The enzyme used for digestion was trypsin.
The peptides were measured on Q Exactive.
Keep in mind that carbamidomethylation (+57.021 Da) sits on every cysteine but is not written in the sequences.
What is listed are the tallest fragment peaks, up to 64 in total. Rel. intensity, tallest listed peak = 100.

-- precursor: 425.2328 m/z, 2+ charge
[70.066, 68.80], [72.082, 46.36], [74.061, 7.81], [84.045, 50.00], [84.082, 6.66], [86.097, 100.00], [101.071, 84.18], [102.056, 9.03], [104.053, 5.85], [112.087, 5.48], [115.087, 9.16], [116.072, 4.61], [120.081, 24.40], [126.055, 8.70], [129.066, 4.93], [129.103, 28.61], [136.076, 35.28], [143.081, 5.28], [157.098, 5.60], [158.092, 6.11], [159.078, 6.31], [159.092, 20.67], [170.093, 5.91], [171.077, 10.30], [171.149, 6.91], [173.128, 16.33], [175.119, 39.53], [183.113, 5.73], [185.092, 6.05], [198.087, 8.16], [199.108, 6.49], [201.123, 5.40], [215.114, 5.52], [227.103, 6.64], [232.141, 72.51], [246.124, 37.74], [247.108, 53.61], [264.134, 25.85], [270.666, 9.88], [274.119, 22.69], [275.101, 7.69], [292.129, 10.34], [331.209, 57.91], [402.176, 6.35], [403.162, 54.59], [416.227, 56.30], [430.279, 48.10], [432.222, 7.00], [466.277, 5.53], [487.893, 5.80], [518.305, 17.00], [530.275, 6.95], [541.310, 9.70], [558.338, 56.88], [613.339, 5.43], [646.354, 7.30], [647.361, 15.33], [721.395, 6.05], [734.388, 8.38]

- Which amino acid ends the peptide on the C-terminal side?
  Arginine, symbol R.

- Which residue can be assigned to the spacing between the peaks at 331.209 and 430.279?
  The separation is 99.070, consistent with valine (V) at residue mass 99.068.

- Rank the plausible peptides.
  QYQVVGR
Probability: 0.99

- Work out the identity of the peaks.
  - immonium V, 72.082
- immonium Q-NH3, 84.045
- a1, 101.071
- immonium R-NH3, 112.087
- int(VG-CO), 129.103
- immonium Y, 136.076
- int(VG), 157.098
- y1-NH3, 158.092
- y1, 175.119
- y2-NH3, 215.114
- y2, 232.141
- a2, 264.134
- b2-H2O, 274.119
- b2-NH3, 275.101
- b2, 292.129
- y3, 331.209
- b3-H2O, 402.176
- b3-NH3, 403.162
- prec-H2O^2, 416.227
- y4, 430.279
- y5-NH3, 541.310
- y5, 558.338
- y6, 721.395

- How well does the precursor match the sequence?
  Theoretical m/z 425.2325; mass error +0.7 ppm.

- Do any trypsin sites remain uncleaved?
  There are none.

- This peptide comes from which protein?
  60S ribosomal protein L18a (PHATRDRAFT_36226, B7G0R5, Phaeodactylum tricornutum), residues 9 to 15 (other genes whose proteins hold it: 3).

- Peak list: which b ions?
  b2.